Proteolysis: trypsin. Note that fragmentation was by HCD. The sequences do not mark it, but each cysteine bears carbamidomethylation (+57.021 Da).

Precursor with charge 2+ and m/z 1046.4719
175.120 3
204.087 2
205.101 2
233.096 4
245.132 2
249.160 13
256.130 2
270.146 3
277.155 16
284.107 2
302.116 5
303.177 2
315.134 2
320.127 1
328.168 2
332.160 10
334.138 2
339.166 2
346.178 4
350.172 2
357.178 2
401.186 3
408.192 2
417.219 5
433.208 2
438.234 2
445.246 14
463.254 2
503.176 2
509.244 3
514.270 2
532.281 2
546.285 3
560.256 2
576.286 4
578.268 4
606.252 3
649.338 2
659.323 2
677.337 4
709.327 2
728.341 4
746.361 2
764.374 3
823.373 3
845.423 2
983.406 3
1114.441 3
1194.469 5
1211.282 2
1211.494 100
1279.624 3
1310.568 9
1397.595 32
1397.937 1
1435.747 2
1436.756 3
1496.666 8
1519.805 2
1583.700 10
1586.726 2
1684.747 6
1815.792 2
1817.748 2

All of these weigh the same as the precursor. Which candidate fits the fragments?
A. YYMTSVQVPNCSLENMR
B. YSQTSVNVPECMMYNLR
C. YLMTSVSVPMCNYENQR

Option C: YLMTSVSVPMCNYENQR. Series b and y, matched ions: 1 for A, 1 for B and 18 for C.

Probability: 99%
Peak assignments: 175.120 y1; 205.101 int MT-28; 233.096 int MT; 245.132 int LM; 249.160 a2; 277.155 b2; 302.116 int MTS-18; 303.177 y2; 320.127 int MTS; 328.168 int VPM; 346.178 int LMT; 408.192 b3; 417.219 y3; 503.176 int PMCN; 509.244 b4; 578.268 b5-18; 606.252 y9^2+; 677.337 b6-18; 709.327 y5; 764.374 b7-18; 823.373 y6; 983.406 y7; 1114.441 y8; 1194.469 y9-17; 1211.494 y9; 1310.568 y10; 1397.595 y11; 1496.666 y12; 1583.700 y13; 1684.747 y14; 1815.792 y15